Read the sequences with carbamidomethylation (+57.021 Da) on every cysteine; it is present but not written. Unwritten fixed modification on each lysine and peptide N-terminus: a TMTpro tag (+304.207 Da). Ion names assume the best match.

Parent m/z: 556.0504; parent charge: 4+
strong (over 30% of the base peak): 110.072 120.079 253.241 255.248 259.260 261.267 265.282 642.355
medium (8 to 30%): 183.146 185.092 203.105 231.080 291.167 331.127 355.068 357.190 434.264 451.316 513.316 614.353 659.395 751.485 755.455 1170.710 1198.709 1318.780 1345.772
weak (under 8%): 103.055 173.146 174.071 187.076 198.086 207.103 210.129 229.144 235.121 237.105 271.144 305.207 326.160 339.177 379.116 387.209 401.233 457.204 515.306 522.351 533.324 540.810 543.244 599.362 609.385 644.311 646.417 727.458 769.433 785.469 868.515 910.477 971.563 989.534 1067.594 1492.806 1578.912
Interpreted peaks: y1 at 451.316, y2 at 522.351, y3 at 609.385, y4 at 769.433, b2 at 513.316, b3 at 642.355, b5 at 868.515, b7^2+ at 540.810, a3 at 614.353, immonium H at 110.072
Assignment: AHEILPDLVCCSAK (98%)
Modifications: only the fixed ones; Formula: C84[13C]14H163N21[15N]4O28S2; Calculated mass: 2220.1892 Da; Precursor mass error: -7.5 ppm; Backbone bonds with an ion: 8 of 13; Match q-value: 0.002; Neutral mass: 2220.172 Da; Residues whose order the peaks leave open: A1-H2, P6-D7, L8-C10

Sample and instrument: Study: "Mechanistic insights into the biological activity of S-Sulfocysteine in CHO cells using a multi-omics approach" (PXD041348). The origin of the sample is Cricetulus griseus. Experimental condition: run type: fraction series; strain: CHO-K1 GS; material: cells; extract: tryptic peptides, high pH reversed-phase fraction; fraction: fraction 3. The enzyme used for digestion was trypsin. These spectra were measured on timsTOF Pro.